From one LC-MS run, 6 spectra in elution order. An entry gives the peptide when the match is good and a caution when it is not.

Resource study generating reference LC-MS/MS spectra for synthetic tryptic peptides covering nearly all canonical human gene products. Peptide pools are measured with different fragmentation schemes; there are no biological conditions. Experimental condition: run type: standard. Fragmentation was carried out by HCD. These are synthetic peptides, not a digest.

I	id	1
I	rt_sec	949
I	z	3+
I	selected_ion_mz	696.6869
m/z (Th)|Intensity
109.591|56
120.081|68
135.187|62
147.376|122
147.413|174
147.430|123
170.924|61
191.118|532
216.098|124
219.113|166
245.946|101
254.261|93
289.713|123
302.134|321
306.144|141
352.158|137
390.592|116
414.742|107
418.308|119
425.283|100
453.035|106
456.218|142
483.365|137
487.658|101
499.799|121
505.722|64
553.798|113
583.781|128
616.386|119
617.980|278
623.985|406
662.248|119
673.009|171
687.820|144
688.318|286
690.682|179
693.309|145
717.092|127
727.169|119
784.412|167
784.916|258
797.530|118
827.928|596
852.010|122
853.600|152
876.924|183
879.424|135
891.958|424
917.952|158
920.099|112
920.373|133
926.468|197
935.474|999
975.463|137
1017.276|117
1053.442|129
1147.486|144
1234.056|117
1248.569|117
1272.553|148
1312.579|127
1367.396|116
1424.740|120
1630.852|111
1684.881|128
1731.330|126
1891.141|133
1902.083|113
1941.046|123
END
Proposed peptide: AFSQSSSLVTHQKTHSSQK, 60%
What each peak is: 120.081 -> immonium F, 191.118 -> a(2), 219.113 -> b(2), 306.144 -> b(3), 623.985 -> y(17)³⁺, 673.009 -> y(18)³⁺, 690.682 -> p-H2O³⁺, 784.412 -> y(14)²⁺, 784.916 -> y(14)²⁺ 13C, 827.928 -> y(15)²⁺, 891.958 -> y(16)²⁺, 926.468 -> y(8)-NH3, 935.474 -> y(17)²⁺

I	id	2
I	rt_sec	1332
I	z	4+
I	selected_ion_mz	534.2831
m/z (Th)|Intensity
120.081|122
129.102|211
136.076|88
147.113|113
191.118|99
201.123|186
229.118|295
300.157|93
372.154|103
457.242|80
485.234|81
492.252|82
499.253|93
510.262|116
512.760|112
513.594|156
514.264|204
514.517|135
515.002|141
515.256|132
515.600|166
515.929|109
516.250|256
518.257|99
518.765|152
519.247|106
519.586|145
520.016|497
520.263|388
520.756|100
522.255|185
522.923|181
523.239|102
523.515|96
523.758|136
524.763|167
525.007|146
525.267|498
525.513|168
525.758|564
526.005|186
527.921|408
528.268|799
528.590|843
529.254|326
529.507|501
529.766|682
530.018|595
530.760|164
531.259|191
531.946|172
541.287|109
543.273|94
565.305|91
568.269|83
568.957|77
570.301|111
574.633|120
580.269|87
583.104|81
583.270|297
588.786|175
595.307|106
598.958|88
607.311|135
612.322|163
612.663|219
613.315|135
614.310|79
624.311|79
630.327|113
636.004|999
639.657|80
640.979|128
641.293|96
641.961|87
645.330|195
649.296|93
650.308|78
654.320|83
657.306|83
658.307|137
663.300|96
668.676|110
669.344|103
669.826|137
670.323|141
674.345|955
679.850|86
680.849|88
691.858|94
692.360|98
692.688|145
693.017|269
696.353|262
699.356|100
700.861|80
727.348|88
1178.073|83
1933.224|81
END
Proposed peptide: LDALQGPKTQHSIHTVTC[Carbamidomethyl]K, 90%
Formula: C91H152N28O29S | Calculated monoisotopic mass: 2133.1001 Da | Bond coverage: 6 of 18
What each peak is: 129.102 -> y(1)-H2O, 147.113 -> y(1), 201.123 -> a(2), 229.118 -> b(2), 300.157 -> b(3), 530.018 -> p-NH3⁴⁺, 531.946 -> y(14)³⁺, 574.633 -> y(15)³⁺, 612.322 -> y(16)³⁺, 630.327 -> b(12)-NH3²⁺, 636.004 -> y(17)³⁺, 674.345 -> y(18)³⁺, 727.348 -> y(6)-H2O

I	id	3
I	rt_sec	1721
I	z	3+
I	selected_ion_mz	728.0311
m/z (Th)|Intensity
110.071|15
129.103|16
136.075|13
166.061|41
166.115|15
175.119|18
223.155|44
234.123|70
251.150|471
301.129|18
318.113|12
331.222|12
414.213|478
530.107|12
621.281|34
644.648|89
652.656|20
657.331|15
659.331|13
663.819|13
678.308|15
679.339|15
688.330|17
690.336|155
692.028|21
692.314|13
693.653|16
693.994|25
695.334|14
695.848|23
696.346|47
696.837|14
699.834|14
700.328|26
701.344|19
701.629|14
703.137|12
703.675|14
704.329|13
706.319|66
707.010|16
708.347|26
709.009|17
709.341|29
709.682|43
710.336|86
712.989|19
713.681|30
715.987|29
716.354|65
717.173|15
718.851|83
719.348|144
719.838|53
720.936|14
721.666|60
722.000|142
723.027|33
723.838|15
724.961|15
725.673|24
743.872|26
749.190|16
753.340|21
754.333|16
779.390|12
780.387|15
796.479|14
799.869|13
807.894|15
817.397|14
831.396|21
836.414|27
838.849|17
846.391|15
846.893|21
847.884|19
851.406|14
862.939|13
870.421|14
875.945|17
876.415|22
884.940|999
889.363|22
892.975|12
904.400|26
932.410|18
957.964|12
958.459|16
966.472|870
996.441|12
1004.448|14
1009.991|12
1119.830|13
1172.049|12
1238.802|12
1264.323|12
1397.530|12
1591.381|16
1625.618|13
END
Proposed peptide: LHYPNASSQTPNFPAPERR, 90%
Formula: C96H144N30O29 | Calculated monoisotopic mass: 2181.0715 Da | Bond coverage: 8 of 18
What each peak is: 110.071 -> immonium H, 136.075 -> immonium Y, 166.115 -> y(2)²⁺, 175.119 -> y(1), 223.155 -> a(2), 251.150 -> b(2), 301.129 -> HY internal, 331.222 -> y(2), 414.213 -> b(3), 644.648 -> y(17)³⁺, 690.336 -> y(18)³⁺, 696.346 -> b(6), 743.872 -> y(13)²⁺, 779.390 -> y(14)²⁺, 836.414 -> y(15)²⁺, 884.940 -> y(16)²⁺, 957.964 -> y(17)-NH3²⁺, 958.459 -> y(17)-NH3²⁺ 13C, 966.472 -> y(17)²⁺

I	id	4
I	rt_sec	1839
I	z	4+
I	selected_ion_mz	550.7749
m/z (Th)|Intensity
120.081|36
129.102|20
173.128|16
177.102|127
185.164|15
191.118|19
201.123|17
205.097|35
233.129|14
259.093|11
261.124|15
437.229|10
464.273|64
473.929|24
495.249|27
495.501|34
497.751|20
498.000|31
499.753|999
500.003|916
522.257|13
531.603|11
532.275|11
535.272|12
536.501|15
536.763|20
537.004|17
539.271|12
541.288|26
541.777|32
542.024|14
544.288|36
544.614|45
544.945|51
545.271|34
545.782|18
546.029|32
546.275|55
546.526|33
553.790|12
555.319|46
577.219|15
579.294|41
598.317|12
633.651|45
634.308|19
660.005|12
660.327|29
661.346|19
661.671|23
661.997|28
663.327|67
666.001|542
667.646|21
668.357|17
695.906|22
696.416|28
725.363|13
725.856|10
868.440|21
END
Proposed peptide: GFPYNSDLSIHEKIHTGER, 90%
Formula: C97H146N28O31 | Calculated monoisotopic mass: 2199.0709 Da | Bond coverage: 5 of 18
What each peak is: 120.081 -> immonium F, 177.102 -> a(2), 205.097 -> b(2), 473.929 -> y(12)³⁺, 499.753 -> y(17)⁴⁺, 500.003 -> y(17)⁴⁺ 13C, 545.271 -> y(9)-NH3²⁺, 546.275 -> p-H2O⁴⁺, 546.526 -> p-H2O⁴⁺ 13C, 553.790 -> y(9)²⁺, 579.294 -> y(15)³⁺, 633.651 -> y(16)³⁺, 666.001 -> y(17)³⁺, 868.440 -> y(15)²⁺

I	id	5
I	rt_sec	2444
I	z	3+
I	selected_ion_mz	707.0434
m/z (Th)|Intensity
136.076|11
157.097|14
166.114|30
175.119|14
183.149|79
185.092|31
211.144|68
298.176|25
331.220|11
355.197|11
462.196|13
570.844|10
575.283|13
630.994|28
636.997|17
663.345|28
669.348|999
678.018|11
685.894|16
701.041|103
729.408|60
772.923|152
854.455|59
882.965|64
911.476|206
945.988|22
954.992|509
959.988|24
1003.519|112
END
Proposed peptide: LPSGGYSSTENLQLVLERR, 99%
Formula: C91H151N27O31 | Calculated monoisotopic mass: 2118.1069 Da | Bond coverage: 11 of 18
What each peak is: 136.076 -> immonium Y, 157.097 -> PS-CO internal, 166.114 -> y(2)²⁺, 175.119 -> y(1), 183.149 -> a(2), 185.092 -> PS internal, 211.144 -> b(2), 298.176 -> b(3), 331.220 -> y(2), 355.197 -> b(4), 462.196 -> PSGGY internal, 570.844 -> y(9)²⁺, 575.283 -> b(6), 636.997 -> y(17)³⁺, 669.348 -> y(18)³⁺, 685.894 -> y(11)²⁺, 701.041 -> p-H2O³⁺, 729.408 -> y(12)²⁺, 772.923 -> y(13)²⁺, 854.455 -> y(14)²⁺, 882.965 -> y(15)²⁺, 911.476 -> y(16)²⁺, 945.988 -> y(17)-H2O²⁺, 954.992 -> y(17)²⁺, 1003.519 -> y(18)²⁺

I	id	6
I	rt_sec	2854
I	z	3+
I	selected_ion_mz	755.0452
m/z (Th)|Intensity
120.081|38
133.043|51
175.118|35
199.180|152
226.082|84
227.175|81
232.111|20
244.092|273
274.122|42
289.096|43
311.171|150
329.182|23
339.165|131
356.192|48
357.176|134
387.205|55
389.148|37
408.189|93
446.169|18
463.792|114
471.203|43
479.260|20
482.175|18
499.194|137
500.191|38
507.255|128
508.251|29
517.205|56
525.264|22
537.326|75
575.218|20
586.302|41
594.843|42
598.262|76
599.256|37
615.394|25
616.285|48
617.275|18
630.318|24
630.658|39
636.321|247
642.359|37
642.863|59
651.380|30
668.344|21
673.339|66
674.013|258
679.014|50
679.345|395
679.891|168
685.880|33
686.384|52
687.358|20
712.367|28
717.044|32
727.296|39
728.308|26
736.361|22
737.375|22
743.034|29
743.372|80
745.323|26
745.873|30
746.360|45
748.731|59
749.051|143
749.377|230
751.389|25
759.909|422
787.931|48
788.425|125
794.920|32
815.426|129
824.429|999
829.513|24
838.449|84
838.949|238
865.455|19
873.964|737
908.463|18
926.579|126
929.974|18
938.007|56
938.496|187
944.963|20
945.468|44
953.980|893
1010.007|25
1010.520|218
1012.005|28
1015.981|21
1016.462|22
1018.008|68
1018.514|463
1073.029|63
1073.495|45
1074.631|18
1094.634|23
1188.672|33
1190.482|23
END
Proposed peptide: ENIC[Carbamidomethyl]VEC[Carbamidomethyl]GLDFPTLAQLKR, 99%
Formula: C97H159N27O31S2 | Calculated monoisotopic mass: 2262.1137 Da | Bond coverage: 12 of 18
What each peak is: 120.081 -> immonium F, 133.043 -> immonium C(cam), 175.118 -> y(1), 226.082 -> b(2)-H2O, 244.092 -> b(2), 274.122 -> IC[Carbamidomethyl] internal, 329.182 -> a(3), 339.165 -> b(3)-H2O, 357.176 -> b(3), 389.148 -> C[Carbamidomethyl]VE internal, 446.169 -> VEC[Carbamidomethyl]G internal, 463.792 -> y(8)²⁺, 499.194 -> b(4)-H2O, 517.205 -> b(4), 537.326 -> y(9)²⁺, 594.843 -> y(10)²⁺, 598.262 -> b(5)-H2O, 599.256 -> b(5)-NH3, 615.394 -> y(5), 636.321 -> y(16)³⁺, 642.863 -> y(11)-NH3²⁺, 651.380 -> y(11)²⁺, 674.013 -> y(17)³⁺, 679.891 -> y(12)²⁺, 745.323 -> b(6), 749.377 -> p-NH3³⁺, 751.389 -> y(13)-NH3²⁺, 759.909 -> y(13)²⁺, 815.426 -> y(14)-H2O²⁺, 824.429 -> y(14)²⁺, 865.455 -> y(15)-NH3²⁺, 873.964 -> y(15)²⁺, 926.579 -> y(8), 944.963 -> y(16)-H2O²⁺, 945.468 -> y(16)-NH3²⁺, 953.980 -> y(16)²⁺, 1010.520 -> y(17)²⁺, 1188.672 -> y(10), 1190.482 -> b(10)